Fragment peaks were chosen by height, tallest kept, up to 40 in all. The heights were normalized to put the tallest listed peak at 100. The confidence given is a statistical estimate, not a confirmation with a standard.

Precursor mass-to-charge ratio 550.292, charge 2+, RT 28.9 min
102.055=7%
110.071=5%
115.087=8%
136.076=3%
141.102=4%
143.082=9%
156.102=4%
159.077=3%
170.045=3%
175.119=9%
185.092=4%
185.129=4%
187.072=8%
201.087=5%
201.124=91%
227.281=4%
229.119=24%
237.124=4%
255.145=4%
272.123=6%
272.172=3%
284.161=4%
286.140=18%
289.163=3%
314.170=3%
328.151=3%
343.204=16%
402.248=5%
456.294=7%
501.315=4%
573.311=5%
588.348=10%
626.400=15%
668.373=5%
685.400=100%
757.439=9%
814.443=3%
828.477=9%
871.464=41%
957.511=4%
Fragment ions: 102.06 -> immonium E | 159.08 -> GE-CO internal | 175.12 -> y1 | 185.09 -> PS internal | 187.07 -> GE internal | 201.12 -> a2 | 229.12 -> b2 | 284.16 -> PSV internal | 286.14 -> b3 | 289.16 -> y2 | 343.20 -> y6(2+) | 402.25 -> y3 | 501.32 -> y4 | 588.35 -> y5 | 668.37 -> y6-NH3 | 685.40 -> y6 | 814.44 -> y7 | 871.46 -> y8
Best match: DIGEPSVLNR
Probability: 0.99
PTMs: none
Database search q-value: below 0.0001

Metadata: Enzyme used for proteolysis: trypsin. Fragmentation was done with HCD.